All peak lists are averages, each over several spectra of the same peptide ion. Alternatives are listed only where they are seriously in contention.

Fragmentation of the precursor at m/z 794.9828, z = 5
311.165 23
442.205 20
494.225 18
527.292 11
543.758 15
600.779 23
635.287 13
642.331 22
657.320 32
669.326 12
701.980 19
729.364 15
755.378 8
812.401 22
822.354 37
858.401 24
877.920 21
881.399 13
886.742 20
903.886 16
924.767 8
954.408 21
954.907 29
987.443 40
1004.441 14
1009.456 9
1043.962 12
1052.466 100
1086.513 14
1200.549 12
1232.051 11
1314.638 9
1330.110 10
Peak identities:
internal PVN	311.17
internal PVNM	442.21
b9^2	494.23
b10^2	543.76
b11^2	600.78
b6	642.33
b12^2	657.32
y17^3	701.98
b7	729.36
b14^2	755.38
b15^2	812.40
y13^2	822.35
b8	858.40
b16^2	877.92
y22^3	886.74
y14^2	903.89
y15^2	954.41
y15^2 13C	954.91
b9	987.44
y17-NH3^2	1043.96
y17^2	1052.47
b10	1086.51
b11	1200.55
Possible peptides:
- TRPVGMSEEVNLPVNMLPVTYPQSHNYQQDDFHK - highly likely, 90%
Modifications: none | Chemical formula: C174H264N48O55S2 | Theoretical neutral mass: 3969.8778 Da | Share of listed intensity explained: 84% | Backbone bonds with an ion: 14 of 33

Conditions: Taxon: Zea mays. The fragments were produced by CID.